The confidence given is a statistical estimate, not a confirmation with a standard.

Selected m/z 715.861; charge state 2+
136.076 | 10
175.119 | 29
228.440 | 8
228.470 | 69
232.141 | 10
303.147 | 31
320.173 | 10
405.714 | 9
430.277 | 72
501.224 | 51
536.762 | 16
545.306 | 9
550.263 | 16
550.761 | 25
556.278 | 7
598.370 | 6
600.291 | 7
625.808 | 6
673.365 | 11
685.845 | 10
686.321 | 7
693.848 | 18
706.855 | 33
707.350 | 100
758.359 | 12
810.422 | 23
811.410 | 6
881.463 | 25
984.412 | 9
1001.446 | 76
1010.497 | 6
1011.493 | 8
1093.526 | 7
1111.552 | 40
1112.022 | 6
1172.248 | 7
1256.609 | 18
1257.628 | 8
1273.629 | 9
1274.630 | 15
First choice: YRTEAHQDVVGR, 0.99
Modifications: none | Elemental formula: C60H95N21O20 | Monoisotopic mass: 1429.7062 Da | Bonds covered: 10 of 11 | Protein match: RNA cytidine acetyltransferase (NAT10, Q9H0A0) | Protein positions: 171-182 | Protein's organism: Homo sapiens
Identified fragments: 136.076 imm. Y | 175.119 y1+ | 232.141 y2+ | 303.147 b2-NH3+ | 320.173 b2+ | 405.714 y7++ | 430.277 y4+ | 501.224 b8++ | 545.306 y5+ | 550.263 b4+ | 550.761 b9++ | 556.278 y10++ | 600.291 b10++ | 673.365 y6+ | 706.855 prec-H2O++ | 707.350 prec-NH3++ | 758.359 b6+ | 810.422 y7+ | 881.463 y8+ | 984.412 b8-NH3+ | 1001.446 b8+ | 1010.497 y9+ | 1111.552 y10+ | 1256.609 b11+

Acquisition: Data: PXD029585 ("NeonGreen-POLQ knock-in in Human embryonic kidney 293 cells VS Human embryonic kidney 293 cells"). Material from Homo sapiens was analysed. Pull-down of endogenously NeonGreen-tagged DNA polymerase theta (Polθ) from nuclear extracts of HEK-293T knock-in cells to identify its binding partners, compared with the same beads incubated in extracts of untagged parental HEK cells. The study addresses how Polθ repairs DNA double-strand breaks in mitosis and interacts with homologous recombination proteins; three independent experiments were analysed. Experimental condition: strain: HEK-293T; material: nuclear extract; extract: mNeonGreen-Trap immunoprecipitation. Proteolysis: trypsin. Instrument and fragmentation method: Orbitrap Exploris 480, HCD.